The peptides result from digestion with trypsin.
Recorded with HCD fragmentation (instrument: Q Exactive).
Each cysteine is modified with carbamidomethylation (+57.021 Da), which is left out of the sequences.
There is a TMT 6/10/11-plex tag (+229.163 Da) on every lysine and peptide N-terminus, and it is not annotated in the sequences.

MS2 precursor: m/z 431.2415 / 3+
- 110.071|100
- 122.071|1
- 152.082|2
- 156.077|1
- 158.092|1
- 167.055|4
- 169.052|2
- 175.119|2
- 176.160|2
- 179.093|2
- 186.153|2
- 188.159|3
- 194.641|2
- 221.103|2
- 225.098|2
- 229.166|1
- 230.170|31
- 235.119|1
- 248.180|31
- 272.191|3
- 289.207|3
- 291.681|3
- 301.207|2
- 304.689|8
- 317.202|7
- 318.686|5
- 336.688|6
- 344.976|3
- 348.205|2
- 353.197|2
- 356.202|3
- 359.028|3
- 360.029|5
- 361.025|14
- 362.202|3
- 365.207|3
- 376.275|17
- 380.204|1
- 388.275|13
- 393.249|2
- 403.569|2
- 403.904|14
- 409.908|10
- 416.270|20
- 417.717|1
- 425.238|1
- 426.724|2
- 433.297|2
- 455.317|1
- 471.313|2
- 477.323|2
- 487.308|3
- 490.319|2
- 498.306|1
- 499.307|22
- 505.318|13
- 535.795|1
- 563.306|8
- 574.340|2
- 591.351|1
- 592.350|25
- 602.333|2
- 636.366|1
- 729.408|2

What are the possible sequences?
SVM[Oxidation]HSEK
Probability correct: 99%

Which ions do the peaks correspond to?
110.071 (imm. H), 225.098 (int(HS)), 230.170 (intact tag), 289.207 (a1), 317.202 (b1), 356.202 (y4-H2O^2), 365.207 (y4^2), 376.275 (y1), 388.275 (a2), 409.908 (parent-CH4SO^3), 416.270 (b2), 425.238 (parent-H2O^3), 487.308 (y2-H2O), 499.307 (b3-CH4SO), 505.318 (y2), 563.306 (b3), 574.340 (y3-H2O), 592.350 (y3), 636.366 (b4-CH4SO), 729.408 (y4)

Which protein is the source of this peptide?
Hemoglobin subunit epsilon 1 (HBE1, A0A669B8U4), residues 150 to 156.

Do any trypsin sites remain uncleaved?
No.

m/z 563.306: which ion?
The ion at m/z 563.306 is b3, corresponding to the first 3 residues (SVM), charge 1+.

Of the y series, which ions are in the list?
y1, y2, y3 and y4.